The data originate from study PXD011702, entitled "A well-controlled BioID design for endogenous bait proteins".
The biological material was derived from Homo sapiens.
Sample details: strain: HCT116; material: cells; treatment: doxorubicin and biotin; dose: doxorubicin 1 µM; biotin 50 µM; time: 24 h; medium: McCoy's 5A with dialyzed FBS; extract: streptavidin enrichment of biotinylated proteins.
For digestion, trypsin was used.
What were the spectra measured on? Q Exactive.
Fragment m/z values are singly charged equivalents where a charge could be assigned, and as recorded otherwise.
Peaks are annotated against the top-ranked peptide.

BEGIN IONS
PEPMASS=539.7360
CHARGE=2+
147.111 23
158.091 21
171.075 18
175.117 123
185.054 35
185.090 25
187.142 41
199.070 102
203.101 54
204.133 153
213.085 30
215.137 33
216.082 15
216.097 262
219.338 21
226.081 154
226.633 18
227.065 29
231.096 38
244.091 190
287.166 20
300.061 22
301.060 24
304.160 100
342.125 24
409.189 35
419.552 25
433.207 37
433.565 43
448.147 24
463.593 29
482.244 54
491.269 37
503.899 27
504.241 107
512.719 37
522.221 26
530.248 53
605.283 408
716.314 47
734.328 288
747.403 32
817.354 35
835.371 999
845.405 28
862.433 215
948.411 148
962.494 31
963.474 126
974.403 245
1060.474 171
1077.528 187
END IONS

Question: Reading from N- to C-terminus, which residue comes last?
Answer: Arginine [R].

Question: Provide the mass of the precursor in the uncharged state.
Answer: 1077.457 Da. Working: subtract the proton mass 1.00728 from the m/z, then multiply by 2.

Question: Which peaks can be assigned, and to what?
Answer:
m/z 175.117: y1
m/z 304.160: y2
m/z 433.207: y3
m/z 504.241: y4
m/z 605.283: y5
m/z 734.328: y6
m/z 835.371: y7
m/z 244.091: b2
m/z 158.091: y1-17
m/z 716.314: y6-18
m/z 817.354: y7-18
m/z 409.189: y7-18^2
m/z 226.081: b2-18
m/z 227.065: b2-17
m/z 216.097: a2
m/z 203.101: internal ET-28
m/z 213.085: internal ET-18
m/z 231.096: internal ET

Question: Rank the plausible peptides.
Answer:
1) NETETAEER | 99%